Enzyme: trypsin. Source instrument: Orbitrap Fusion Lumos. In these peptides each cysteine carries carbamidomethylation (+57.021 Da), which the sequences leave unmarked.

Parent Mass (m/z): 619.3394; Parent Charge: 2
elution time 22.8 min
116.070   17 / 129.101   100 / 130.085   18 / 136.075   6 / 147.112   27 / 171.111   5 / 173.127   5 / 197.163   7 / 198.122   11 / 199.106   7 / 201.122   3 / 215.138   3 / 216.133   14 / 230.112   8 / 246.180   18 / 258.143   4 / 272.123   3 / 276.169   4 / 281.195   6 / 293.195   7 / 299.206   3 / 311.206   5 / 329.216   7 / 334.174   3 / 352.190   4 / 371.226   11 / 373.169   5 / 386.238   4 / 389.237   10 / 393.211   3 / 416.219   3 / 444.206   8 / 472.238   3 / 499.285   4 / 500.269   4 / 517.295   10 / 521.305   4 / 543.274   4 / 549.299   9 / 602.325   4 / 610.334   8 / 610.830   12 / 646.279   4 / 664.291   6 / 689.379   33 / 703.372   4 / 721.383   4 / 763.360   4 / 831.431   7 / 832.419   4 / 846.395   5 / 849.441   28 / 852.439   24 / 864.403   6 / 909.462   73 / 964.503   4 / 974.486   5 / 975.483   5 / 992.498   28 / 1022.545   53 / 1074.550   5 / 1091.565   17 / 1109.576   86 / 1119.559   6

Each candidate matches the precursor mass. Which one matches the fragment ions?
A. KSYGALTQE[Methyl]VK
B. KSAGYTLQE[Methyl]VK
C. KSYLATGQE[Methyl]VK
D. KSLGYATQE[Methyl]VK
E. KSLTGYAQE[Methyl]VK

Choice D (KSLGYATQE[Methyl]VK).

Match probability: 90%
Fragment annotation: y(1) at 147.11; y(2) at 246.18; y(3) at 389.24; y(4) at 517.30; y(6) at 689.38; y(7) at 852.44; y(8) at 909.46; y(9) at 1022.55; y(10) at 1109.58; b(2) at 216.13; b(3) at 329.22; b(4) at 386.24; b(5) at 549.30; b(7) at 721.38; b(8) at 849.44; b(9) at 992.50; b(10) at 1091.57; y(1)-18 at 129.10; y(1)-17 at 130.09; y(3)-18 at 371.23; y(4)-18 at 499.29; y(4)-17 at 500.27; b(2)-18 at 198.12; b(2)-17 at 199.11; b(3)-18 at 311.21; b(6)-18 at 602.33; b(7)-18 at 703.37; b(7)-18^2+ at 352.19; b(8)-18 at 831.43; b(8)-17 at 832.42; b(8)-18^2+ at 416.22; b(9)-18 at 974.49; a(5) at 521.31; a(9) at 964.50; p-18^2+ at 610.33; p-17^2+ at 610.83; LG internal at 171.11; SL-28 internal at 173.13; SL internal at 201.12; TQ internal at 230.11; SLG internal at 258.14; QE[Methyl] internal at 272.12; LGY internal at 334.17; TQE[Methyl] internal at 373.17; ATQE[Methyl] internal at 444.21; TQE[Methyl]V internal at 472.24; immonium Y at 136.08; b(9)-18 isotope at 975.48